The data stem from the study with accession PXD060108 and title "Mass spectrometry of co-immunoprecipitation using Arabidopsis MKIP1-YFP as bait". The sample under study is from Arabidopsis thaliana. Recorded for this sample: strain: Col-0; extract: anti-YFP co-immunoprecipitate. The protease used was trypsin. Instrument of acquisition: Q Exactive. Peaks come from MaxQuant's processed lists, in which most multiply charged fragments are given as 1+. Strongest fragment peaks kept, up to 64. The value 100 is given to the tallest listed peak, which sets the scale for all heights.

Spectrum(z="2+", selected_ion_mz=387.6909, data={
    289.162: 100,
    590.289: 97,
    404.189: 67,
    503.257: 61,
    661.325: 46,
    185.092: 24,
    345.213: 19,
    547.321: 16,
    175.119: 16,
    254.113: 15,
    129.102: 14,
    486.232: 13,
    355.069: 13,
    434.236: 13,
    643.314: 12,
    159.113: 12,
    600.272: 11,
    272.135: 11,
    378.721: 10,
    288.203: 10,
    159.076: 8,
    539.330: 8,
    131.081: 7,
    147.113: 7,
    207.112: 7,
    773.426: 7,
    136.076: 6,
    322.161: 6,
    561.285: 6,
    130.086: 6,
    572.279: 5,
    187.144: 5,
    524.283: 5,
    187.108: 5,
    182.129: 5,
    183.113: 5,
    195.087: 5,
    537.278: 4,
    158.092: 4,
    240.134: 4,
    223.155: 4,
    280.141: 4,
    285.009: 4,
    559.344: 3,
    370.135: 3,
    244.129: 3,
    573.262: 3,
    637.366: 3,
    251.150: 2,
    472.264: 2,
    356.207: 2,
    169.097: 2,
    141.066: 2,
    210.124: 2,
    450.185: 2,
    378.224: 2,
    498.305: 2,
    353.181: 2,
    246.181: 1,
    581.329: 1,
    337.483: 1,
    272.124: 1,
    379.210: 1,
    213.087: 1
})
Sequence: (ac)-AASVDNR (confidence 99%)
Modified residues: acetylation on the N-terminus
Calculated mass: 773.3668 Da
Intensity explained: 70%
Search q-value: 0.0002
Order not fixed by the main ion series: none
Fragment annotation:
* 175.119 = y1
* 289.162 = y2
* 404.189 = y3
* 503.257 = y4
* 590.289 = y5
* 661.325 = y6
* 185.092 = b2
* 272.124 = b3
* 158.092 = y1-NH3
* 272.135 = y2-NH3
* 486.232 = y4-NH3
* 572.279 = y5-H2O
* 573.262 = y5-NH3
* 643.314 = y6-H2O
* 322.161 = y6-H2O²⁺
* 254.113 = b3-H2O
* 353.181 = b4-H2O
* 244.129 = a3
* 131.081 = internal AS-CO
* 141.066 = internal AS-H2O
* 159.076 = internal AS
* 159.113 = internal SV-CO
* 169.097 = internal SV-H2O
* 187.108 = internal SV